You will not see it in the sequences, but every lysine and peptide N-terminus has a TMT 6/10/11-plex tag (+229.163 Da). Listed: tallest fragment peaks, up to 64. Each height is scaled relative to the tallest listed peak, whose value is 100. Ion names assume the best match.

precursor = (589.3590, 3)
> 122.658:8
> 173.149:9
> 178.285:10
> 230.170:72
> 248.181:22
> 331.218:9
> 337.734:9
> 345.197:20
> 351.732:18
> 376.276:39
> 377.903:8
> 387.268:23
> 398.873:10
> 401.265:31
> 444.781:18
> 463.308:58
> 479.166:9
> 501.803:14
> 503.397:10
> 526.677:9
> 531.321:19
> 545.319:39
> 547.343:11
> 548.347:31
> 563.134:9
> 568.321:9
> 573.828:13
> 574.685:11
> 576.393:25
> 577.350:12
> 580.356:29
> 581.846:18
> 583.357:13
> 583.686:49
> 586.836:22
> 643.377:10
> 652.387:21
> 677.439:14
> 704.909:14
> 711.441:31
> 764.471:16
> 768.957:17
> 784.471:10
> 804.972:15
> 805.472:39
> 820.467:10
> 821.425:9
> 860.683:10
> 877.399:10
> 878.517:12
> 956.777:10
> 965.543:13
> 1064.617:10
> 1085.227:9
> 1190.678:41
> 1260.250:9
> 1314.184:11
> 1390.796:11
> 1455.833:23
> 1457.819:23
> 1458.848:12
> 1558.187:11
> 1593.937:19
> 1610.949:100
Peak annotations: 230.170: cleaved tag; 345.197: b1; 351.732: b2++; 376.276: y1; 401.265: b3++; 444.781: b4++; 463.308: y2; 501.803: b5++; 545.319: b6++; 576.393: y3; 583.357: precursor-H2O+++; 583.686: precursor-NH3+++; 586.836: b7-H2O++; 643.377: b8-H2O++; 652.387: b8++; 677.439: y4; 711.441: y9++; 764.471: y5; 878.517: y6; 965.543: y7; 1064.617: y8; 1190.678: b7; 1390.796: b9
Best match: DKVSNSTLSK, probability 99%
Modified residues: only the fixed ones
Monoisotopic mass: 1765.0554 Da
Mass error: -0.1 ppm
Matched intensity: 47%
Species: Canis lupus
Observed mass: 1765.055 Da
Order taken from the database: none

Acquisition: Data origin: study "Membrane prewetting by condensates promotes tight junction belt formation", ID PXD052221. The sample originates from Canis lupus familiaris. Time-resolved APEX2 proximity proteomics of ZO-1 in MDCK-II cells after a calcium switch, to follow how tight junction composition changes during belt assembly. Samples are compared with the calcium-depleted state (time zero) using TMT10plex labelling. Proteolysis was carried out with trypsin. Data acquired on Orbitrap Fusion Lumos.